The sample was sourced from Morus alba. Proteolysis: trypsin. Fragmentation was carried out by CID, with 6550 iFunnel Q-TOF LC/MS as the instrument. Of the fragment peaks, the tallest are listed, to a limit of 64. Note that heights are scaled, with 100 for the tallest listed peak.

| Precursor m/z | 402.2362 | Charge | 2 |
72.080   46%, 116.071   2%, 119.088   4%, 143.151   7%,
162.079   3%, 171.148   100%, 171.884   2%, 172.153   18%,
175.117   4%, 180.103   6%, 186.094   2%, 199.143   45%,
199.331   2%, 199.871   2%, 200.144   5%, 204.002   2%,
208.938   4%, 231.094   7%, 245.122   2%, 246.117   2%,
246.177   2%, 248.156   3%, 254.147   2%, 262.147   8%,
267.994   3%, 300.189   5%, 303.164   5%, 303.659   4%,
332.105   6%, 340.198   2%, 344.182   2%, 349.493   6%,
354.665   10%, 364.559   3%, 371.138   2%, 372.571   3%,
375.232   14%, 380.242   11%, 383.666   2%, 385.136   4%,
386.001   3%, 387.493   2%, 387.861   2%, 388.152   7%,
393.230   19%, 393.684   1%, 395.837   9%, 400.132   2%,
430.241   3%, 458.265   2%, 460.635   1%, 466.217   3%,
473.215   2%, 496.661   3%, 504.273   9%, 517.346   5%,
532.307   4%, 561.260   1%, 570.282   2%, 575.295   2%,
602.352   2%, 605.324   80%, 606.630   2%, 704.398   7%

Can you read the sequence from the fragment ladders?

Precursor (2+) at m/z 402.2362: neutral mass 802.458 Da.

Reading from the C-terminal end, the y series starts at water plus a proton (19.018):
y1 175.117: +156.099 = R
y2 262.147: +87.030 = S
y3 375.232: +113.085 = L/I
y4 504.273: +129.041 = E
y5 605.324: +101.051 = T
y6 704.398: +99.074 = V
Interval from the last y ion to the full peptide (MH+): 99.07 = V

The b series is read from the N-terminus and starts from a proton (1.007):
b2 199.143: +198.136 = tentatively V + V
b3 300.189: +101.046 = T

Peptide: VVTELSR | calculated mass: 802.455 Da. Note that the steps do not separate L from I.

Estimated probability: 99%
Ion assignments:
175.117	y1
262.147	y2
375.232	y3
504.273	y4
605.324	y5
303.164	y5^2
704.398	y6
199.143	b2
300.189	b3
245.122	y2-17
344.182	y6-17^2
171.148	a2
393.230	precursor-18^2
231.094	internal TE
72.080	imm. V
172.153	a2 13C
200.144	b2 13C